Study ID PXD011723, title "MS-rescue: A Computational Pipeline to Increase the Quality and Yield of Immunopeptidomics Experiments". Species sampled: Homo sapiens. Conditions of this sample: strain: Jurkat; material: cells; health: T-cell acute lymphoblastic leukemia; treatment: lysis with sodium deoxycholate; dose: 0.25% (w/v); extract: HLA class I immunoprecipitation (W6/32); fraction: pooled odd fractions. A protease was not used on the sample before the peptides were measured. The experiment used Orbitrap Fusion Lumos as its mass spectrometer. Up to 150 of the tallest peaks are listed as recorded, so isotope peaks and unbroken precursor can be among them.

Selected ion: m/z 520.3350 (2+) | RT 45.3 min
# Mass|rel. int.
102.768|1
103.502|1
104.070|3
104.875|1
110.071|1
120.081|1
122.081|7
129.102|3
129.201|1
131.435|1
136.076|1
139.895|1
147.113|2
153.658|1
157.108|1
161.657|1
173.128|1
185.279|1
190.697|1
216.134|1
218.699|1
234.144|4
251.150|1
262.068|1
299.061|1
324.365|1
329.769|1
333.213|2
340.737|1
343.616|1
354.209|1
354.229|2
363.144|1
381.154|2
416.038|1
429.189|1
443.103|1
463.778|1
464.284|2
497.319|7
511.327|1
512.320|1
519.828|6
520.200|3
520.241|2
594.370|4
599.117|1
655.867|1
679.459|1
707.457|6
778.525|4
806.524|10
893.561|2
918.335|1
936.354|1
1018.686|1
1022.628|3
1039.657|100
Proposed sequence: RLLNPLVSK (prob. 0.95)
Elemental formula: C47H86N14O12
Explained intensity: 76%
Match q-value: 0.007
Source protein: Nucleolar protein 10 (NOL10, Q9BSC4)
Organism: Homo sapiens
Residues the ladder does not order: R1-N4
Matched peaks: y1-H2O (129.102) | y1 (147.113) | y2-H2O (216.134) | y2 (234.144) | y3 (333.213) | b6 2+ (354.229) | b4 (497.319) | p-H2O 2+ (511.327) | b5 (594.370) | a6 (679.459) | b6 (707.457) | a7 (778.525) | b7 (806.524) | b8 (893.561) | p (1039.657)